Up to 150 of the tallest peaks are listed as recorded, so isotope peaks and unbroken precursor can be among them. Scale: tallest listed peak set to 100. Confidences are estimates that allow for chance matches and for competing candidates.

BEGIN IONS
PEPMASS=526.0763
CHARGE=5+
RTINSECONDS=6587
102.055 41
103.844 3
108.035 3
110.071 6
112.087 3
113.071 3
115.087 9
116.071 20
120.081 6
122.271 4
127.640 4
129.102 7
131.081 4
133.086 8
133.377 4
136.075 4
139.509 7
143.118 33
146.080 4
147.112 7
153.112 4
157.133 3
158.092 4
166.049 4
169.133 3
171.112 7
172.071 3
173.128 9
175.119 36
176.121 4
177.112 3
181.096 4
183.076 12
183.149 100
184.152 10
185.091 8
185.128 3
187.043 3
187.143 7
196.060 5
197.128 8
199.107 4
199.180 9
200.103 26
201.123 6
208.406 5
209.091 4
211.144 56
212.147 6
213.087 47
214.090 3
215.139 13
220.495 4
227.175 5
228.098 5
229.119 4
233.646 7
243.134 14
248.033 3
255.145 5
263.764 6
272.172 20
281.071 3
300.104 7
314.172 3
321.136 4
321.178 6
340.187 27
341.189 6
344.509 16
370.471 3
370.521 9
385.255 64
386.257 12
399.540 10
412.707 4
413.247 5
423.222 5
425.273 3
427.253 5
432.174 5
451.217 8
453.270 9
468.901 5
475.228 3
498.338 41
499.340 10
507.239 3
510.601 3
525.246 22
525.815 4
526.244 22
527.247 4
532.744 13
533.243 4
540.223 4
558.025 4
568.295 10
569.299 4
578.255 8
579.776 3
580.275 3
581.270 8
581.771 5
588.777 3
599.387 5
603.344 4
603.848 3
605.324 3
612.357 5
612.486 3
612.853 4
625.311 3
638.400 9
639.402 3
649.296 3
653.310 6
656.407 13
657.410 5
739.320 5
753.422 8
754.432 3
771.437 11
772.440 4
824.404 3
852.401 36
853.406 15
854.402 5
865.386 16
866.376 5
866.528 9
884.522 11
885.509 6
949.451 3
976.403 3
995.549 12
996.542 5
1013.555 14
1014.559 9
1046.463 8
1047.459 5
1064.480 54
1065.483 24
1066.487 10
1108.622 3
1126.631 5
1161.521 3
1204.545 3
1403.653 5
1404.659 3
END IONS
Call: AQCLAHDLPDPLEPLEIDGTLLPR
Est. probability: 99%
Error: -0.8 ppm
Explained intensity: 48%
Bond coverage: 17 of 23
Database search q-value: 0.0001
Order not shown by the fragments: A1-Q2, C3-D7, L12-E13
Ion assignments: 385.255 y3, 1064.480 b10, 498.338 y4, 102.055 imm E, 175.119 y1, 852.401 b8, 340.187 int PLE, 200.103 b2, 1065.483 b10 isotope, 272.172 y2, 853.406 b8 isotope, 1013.555 y9, 532.744 b10^2+, 656.407 y6, 386.257 y3 isotope, 183.076 b2-NH3, 995.549 y9-H2O, 884.522 y8, 771.437 y7, 568.295 int PLEID, 499.340 y4 isotope, 1066.487 b10 2nd isotope, 453.270 int LEPL, 638.400 y6-H2O, 1014.559 y9 isotope, 581.270 b11^2+, 1046.463 b10-H2O, 753.422 y7-H2O, 341.189 int PLE isotope, 110.071 imm H, 1403.653 b13, 657.410 y6 isotope, 423.222 int LPDP, 854.402 b8 2nd isotope, 599.387 y5, 612.357 y11^2+, 1047.459 b10-H2O isotope, 581.771 b11^2+ isotope, 1126.631 y10, 255.145 y2-NH3, 739.320 b7, 158.092 y1-NH3, 533.243 b10^2+ isotope, 772.440 y7 isotope, 612.853 y11^2+ isotope, 569.299 int PLEID isotope, 603.344 y11-H2O^2+, 176.121 y1 isotope, 639.402 y6-H2O isotope, 425.273 int TLLP, 603.848 y11-H2O^2+ isotope, 1404.659 b13 isotope, 754.432 y7-H2O isotope, 112.087 imm R-NH3, 475.228 b9^2+, 824.404 a8, 949.451 b9, 1161.521 b11, 1108.622 y10-H2O

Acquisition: PURE reactions (37 °C, 16 h) digested overnight with trypsin in ammonium bicarbonate; nano-LC C18 (50 cm, 105 min gradient) on Q Exactive Plus, data-dependent top-10 HCD. The sample: material: cell-free expression reaction (PURE system); time: 16 h at 37 °C; extract: tryptic digest. Protease: trypsin.